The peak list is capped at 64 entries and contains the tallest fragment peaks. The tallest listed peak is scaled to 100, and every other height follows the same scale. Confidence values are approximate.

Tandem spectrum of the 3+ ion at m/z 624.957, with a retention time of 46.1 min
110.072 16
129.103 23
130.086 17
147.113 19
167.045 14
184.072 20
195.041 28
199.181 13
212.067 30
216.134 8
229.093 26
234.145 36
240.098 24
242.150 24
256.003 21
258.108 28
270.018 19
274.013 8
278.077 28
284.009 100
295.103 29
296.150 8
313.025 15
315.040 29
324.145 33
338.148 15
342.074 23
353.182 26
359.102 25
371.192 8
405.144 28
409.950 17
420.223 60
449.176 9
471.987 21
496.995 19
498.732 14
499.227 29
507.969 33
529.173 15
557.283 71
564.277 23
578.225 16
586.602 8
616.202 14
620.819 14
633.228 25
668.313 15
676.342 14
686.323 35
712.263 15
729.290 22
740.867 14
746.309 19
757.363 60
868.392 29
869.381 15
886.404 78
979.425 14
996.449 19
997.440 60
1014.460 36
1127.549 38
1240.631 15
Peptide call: NNM(ox)EQLLQEAEHWSK (very high)
Modifications: oxidation on M3
Theoretical neutral mass: 1871.8472 Da
Explained intensity: 68%
Backbone bonds with an ion: 11 of 14
From protein: Spermatogenic leucine zipper protein 1 (SPZ1, Q9BXG8)
Species: Homo sapiens
Neutral mass: 1871.849 Da
Peak assignments:
110.072 16 immonium H
129.103 23 y_1-H2O
130.086 17 y_1-NH3
147.113 19 y_1
167.045 14 ?
184.072 20 ?
195.041 28 ?
199.181 13 ?
212.067 30 b_2-NH3
216.134 8 y_2-H2O
229.093 26 b_2
234.145 36 y_2
240.098 24 internal-EQ-H2O
242.150 24 internal-QL
256.003 21 ?
258.108 28 internal-EQ
270.018 19 ?
274.013 8 ?
278.077 28 ?
284.009 100 ?
295.103 29 ?
296.150 8 internal-HW-CO
313.025 15 ?
315.040 29 ?
324.145 33 internal-HW
338.148 15 internal-AEH
342.074 23 ?
353.182 26 internal-EQL-H2O
359.102 25 b_3-NH3
371.192 8 internal-EQL
405.144 28 internal-M(ox)EQ
409.950 17 ?
420.223 60 y_3
449.176 9 ?
471.987 21 ?
496.995 19 ?
498.732 14 y_8-H2O++
499.227 29 y_8-NH3++
507.969 33 ?
529.173 15 ?
557.283 71 y_4
564.277 23 y_9++
578.225 16 ?
586.602 8 ?
616.202 14 b_5-NH3
620.819 14 y_10++
633.228 25 b_5
668.313 15 y_5-H2O
676.342 14 y_11-NH3++
686.323 35 y_5
712.263 15 ?
729.290 22 b_6-NH3
740.867 14 ?
746.309 19 b_6
757.363 60 y_6
868.392 29 y_7-H2O
869.381 15 y_7-NH3
886.404 78 y_7
979.425 14 ?
996.449 19 y_8-H2O
997.440 60 y_8-NH3
1014.460 36 y_8
1127.549 38 y_9
1240.631 15 y_10

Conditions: The origin of the sample is Homo sapiens. Proteolytic enzyme: trypsin. Fragmentation = HCD.